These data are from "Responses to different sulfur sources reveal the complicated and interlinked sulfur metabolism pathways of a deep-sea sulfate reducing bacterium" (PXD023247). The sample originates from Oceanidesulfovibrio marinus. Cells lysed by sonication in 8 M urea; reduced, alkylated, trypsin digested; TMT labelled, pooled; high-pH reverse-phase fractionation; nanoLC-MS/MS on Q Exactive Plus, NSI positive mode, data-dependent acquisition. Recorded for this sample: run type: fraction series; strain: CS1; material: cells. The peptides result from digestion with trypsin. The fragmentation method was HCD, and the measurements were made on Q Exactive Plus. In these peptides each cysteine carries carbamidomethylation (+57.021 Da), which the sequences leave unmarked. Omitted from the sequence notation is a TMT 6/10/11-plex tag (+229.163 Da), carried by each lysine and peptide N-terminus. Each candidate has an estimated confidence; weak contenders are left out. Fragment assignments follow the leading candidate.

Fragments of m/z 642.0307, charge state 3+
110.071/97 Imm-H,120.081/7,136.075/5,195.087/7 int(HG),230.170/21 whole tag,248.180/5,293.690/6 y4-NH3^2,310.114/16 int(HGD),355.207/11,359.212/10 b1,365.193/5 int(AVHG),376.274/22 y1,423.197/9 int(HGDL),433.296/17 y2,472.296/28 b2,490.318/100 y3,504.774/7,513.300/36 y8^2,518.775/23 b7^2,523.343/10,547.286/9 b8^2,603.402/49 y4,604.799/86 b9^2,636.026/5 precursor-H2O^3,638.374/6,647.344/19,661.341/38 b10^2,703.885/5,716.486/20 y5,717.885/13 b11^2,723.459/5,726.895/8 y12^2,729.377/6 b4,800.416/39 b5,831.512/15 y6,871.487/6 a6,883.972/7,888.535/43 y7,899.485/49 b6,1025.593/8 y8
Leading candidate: EIPCAVHGDLIGGK
Probability: 99%
Mods: only the fixed ones
Chemical formula: C79[13C]8H144N20[15N]2O24S
Precursor error: +2.5 ppm
Matched intensity: 90%
Backbone bonds with an ion: 12 of 13
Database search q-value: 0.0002
Neutral mass: 1923.070 Da
Residues the ladder does not order: P3-C4